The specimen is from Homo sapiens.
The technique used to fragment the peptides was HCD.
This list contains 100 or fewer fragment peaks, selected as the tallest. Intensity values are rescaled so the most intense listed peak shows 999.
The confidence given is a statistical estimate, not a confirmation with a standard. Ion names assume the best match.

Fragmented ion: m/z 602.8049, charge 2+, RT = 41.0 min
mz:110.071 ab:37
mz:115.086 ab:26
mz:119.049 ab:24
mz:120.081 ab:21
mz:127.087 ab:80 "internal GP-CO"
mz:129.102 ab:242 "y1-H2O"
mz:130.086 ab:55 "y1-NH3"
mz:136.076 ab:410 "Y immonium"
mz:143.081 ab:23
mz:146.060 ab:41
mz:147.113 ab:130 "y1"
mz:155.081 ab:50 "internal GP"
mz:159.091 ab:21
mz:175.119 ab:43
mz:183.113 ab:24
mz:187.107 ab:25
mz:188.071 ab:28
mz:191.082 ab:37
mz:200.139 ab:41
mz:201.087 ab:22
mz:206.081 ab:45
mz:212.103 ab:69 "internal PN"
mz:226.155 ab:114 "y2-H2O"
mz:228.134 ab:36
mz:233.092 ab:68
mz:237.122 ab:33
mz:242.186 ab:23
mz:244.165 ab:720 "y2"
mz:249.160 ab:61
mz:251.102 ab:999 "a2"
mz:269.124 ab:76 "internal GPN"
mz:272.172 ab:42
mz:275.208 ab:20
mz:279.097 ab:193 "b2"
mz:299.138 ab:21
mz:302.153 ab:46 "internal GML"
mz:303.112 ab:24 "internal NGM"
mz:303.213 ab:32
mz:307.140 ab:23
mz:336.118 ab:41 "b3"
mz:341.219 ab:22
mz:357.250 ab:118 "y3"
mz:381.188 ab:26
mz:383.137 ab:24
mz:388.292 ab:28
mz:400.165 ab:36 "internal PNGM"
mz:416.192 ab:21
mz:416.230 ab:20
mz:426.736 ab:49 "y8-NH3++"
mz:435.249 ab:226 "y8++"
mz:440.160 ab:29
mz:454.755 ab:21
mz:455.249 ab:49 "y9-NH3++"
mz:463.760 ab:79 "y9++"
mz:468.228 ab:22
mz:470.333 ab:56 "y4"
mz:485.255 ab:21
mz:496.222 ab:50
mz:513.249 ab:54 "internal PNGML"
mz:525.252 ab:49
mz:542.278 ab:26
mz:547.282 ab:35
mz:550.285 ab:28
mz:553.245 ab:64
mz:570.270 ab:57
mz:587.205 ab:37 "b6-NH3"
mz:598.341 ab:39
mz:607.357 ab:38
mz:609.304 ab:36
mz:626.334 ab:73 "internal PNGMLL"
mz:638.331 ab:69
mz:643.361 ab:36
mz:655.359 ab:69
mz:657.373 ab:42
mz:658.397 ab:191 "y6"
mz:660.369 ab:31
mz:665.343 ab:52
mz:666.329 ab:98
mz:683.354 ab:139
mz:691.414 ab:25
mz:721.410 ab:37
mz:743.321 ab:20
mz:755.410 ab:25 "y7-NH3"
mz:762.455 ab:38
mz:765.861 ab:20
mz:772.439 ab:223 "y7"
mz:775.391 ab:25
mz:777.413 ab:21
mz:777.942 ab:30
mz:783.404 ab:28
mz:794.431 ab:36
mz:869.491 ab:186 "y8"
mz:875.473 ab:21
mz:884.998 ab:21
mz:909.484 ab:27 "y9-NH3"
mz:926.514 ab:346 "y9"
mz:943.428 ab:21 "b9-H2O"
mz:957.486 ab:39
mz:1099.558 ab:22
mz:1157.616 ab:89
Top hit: DYGPNGMLLPK (0.99)
Chemical formula: C54H85N13O16S
Calculated mass: 1203.5958 Da
Explained intensity: 67%
Order not fixed by the main ion series: D1-Y2, G6-M7